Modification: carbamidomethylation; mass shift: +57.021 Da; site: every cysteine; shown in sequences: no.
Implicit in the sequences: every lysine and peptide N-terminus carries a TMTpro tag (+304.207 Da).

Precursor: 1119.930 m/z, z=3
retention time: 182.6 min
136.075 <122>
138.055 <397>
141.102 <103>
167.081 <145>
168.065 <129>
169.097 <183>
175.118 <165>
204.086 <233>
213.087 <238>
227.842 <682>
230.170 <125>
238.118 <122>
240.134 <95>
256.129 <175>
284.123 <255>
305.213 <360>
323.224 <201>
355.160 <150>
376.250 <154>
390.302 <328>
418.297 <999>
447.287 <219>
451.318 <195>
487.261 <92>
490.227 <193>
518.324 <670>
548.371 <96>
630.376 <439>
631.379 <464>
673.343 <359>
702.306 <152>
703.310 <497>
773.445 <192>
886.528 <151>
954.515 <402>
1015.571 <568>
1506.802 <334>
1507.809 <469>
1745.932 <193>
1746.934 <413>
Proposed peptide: AAAPGTLEPDAAAATPAAPSPASLPLAPGCALR (high, 90%)
Chemical formula: C141[13C]7H242N38[15N]2O46S
Calculated monoisotopic mass: 3356.7723 Da
Share of listed intensity explained: 44%
Protein match: Refilin-B (RFLNB, Q8N5W9)
Precursor neutral mass: 3356.768 Da
Stretches of unproven order: P4-T6, P9-T15, P16-A18, P19-L24, P25-A27, P28-L32
Matched peaks: y1 at 175.118 | y6 at 673.343 | y9 at 954.515 | y15 at 1506.802 | y18 at 1745.932 | b1 at 376.250 | b2 at 447.287 | b3 at 518.324 | b6 at 773.445 | b7 at 886.528 | b8 at 1015.571 | internal PGT-H2O at 238.118 | internal AAP at 240.134 | internal PGT at 256.129 | internal PDA at 284.123 | internal PDAA at 355.160 | whole tag at 305.213 | y15+i at 1507.809

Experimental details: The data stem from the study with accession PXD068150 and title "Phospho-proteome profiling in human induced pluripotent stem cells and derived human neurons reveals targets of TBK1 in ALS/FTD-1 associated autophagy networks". The analysed material came from Homo sapiens. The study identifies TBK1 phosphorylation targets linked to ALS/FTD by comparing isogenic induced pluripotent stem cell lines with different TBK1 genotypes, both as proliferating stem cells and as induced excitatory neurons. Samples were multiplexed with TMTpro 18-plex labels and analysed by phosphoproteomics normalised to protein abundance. Conditions of this sample: method: TMTpro 18-plex, Orbitrap HCD MS2. Protein cleavage by trypsin. Frag. method: HCD.